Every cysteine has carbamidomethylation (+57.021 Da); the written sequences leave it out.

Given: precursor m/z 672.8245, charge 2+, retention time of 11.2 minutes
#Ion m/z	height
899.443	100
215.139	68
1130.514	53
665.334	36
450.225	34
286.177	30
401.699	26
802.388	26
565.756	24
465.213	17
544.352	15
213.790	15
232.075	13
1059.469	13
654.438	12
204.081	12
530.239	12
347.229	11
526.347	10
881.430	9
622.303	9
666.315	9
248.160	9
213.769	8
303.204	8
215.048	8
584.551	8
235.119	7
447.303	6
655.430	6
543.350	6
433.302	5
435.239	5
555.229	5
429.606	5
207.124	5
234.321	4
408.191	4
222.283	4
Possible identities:
1) TIACPHK(+72.02)GCTK 90%
Modified residues: lactylation on K7; Formula: C55H93N17O18S2; Calculated mass: 1343.6326 Da; Matched intensity: 77%; Bonds covered: 9 of 10; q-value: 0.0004; Observed mass: 1343.634 Da; Residues the ladder does not order: T10-K11
Identified fragments:
mz,ion
248.160,y2
408.191,y3
465.213,y4
665.334,y5
802.388,y6
401.699,y6(2+)
899.443,y7
450.225,y7(2+)
1059.469,y8
530.239,y8(2+)
1130.514,y9
565.756,y9(2+)
622.303,y10(2+)
215.139,b2
286.177,b3
881.430,y7-H2O
204.081,int(AC-CO)
207.124,int(PH-CO)
232.075,int(AC)
235.119,int(PH)

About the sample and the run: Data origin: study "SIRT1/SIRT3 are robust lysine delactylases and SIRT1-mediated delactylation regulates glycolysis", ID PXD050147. The sample is from Homo sapiens. The study asks whether the sirtuins SIRT1 and SIRT3 remove lysine lactylation (Kla) and which proteins they target. Proteins from wild-type, SIRT1 knockout and SIRT3 knockout HepG2 cells were digested, and lactylated or acetylated peptides were enriched with pan-specific antibodies and quantified. HepG2 cell lysates were digested in solution with trypsin. Peptides were enriched with pan anti-Kla or pan anti-Kac antibody beads in NETN buffer, eluted with 0.1% TFA, and analysed label-free on a Q Exactive HF. Digestion: trypsin. Peptides were fragmented with HCD and the spectra were recorded on Q Exactive HF.